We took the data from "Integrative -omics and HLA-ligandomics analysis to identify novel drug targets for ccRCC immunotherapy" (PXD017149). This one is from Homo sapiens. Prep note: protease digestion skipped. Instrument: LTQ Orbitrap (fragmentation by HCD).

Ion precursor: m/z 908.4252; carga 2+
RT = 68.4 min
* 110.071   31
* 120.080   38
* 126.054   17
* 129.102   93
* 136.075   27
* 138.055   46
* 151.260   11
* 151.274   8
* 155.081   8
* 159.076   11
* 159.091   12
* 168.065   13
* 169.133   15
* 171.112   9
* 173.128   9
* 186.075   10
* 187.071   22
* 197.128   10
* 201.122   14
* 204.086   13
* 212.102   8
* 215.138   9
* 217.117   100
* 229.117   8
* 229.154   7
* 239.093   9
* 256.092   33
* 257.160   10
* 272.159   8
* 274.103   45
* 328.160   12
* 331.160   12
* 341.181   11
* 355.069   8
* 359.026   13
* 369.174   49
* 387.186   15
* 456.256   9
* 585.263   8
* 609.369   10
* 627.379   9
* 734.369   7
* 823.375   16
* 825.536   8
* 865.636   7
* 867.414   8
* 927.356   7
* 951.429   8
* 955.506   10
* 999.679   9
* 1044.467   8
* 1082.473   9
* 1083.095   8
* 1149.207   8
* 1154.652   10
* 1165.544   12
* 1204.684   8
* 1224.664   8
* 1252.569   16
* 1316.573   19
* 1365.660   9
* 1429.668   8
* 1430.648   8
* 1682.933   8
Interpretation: DASLLSFMQGYM[+15.9949]KHAT (confidence 99%)
Intensity explained: 39%
Bonds covered: 9 of 15
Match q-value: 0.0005
Protein's organism: Homo sapiens
Ion assignments: H immonium = 110.071, F immonium = 120.080, Y immonium = 136.075, a2 = 159.076, b2 = 187.071, b3-H2O = 256.092, internal ASL = 272.159, b3 = 274.103, y3 = 328.160, b4-H2O = 369.174, b4 = 387.186, y4 = 456.256, b7 = 734.369, y7 = 823.375, y8 = 951.429, y9 = 1082.473, y10-CH4SO = 1165.544, y11-CH4SO = 1252.569, y11 = 1316.573, y12-CH4SO = 1365.660, y12 = 1429.668